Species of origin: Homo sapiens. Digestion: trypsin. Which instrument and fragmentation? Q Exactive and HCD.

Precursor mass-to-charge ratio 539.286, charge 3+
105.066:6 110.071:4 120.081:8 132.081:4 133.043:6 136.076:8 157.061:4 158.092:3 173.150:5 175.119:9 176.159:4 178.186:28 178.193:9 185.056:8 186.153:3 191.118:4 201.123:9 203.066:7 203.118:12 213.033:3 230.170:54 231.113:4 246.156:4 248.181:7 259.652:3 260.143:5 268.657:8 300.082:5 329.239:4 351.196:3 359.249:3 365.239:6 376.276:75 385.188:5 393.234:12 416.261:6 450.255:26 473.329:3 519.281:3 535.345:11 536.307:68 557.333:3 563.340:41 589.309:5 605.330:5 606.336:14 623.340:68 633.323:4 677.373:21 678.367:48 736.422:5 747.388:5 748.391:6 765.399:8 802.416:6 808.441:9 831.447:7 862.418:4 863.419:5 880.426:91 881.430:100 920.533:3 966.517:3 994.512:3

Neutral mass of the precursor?
Computed: 1614.836 Da. Method: (m/z − 1.00728) × 3.

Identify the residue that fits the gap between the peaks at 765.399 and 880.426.
A gap of 115.027 fits aspartate (D), residue mass 115.027.

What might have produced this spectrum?
(tmt)-YGLDSDLSC(cam)K(tmt) - almost certain, 99%

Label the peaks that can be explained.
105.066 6 ?
110.071 4 ?
120.081 8 ?
132.081 4 ?
133.043 6 C(cam) immonium
136.076 8 Y immonium
157.061 4 ?
158.092 3 ?
173.150 5 ?
175.119 9 ?
176.159 4 ?
178.186 28 ?
178.193 9 ?
185.056 8 internal-DS-H2O
186.153 3 ?
191.118 4 ?
201.123 9 internal-LS
203.066 7 internal-DS
203.118 12 ?
213.033 3 ?
230.170 54 intact tag
231.113 4 ?
246.156 4 ?
248.181 7 ?
259.652 3 ?
260.143 5 y2-NH3 2+
268.657 8 y2 2+
300.082 5 ?
329.239 4 ?
351.196 3 ?
359.249 3 y1-NH3
365.239 6 a1
376.276 75 y1
385.188 5 ?
393.234 12 b1
416.261 6 ?
450.255 26 b2
473.329 3 ?
519.281 3 y2-NH3
535.345 11 a3
536.307 68 y2
557.333 3 ?
563.340 41 b3
589.309 5 ?
605.330 5 y3-H2O
606.336 14 ?
623.340 68 y3
633.323 4 ?
677.373 21 ?
678.367 48 b4
736.422 5 y4
747.388 5 b5-H2O
748.391 6 ?
765.399 8 b5
802.416 6 ?
808.441 9 ?
831.447 7 ?
862.418 4 b6-H2O
863.419 5 ?
880.426 91 b6
881.430 100 b6 iso1
920.533 3 ?
966.517 3 ?
994.512 3 ?

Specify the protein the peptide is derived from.
Pigment epithelium-derived factor (SERPINF1, P36955), residues 253 to 262.

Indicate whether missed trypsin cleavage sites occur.
Count: 0.

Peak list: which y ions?
y1, y2, y3 and y4.

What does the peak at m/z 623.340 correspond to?
Peak m/z 623.340 -> y3: the last 3 residues (SCK), charge 1+.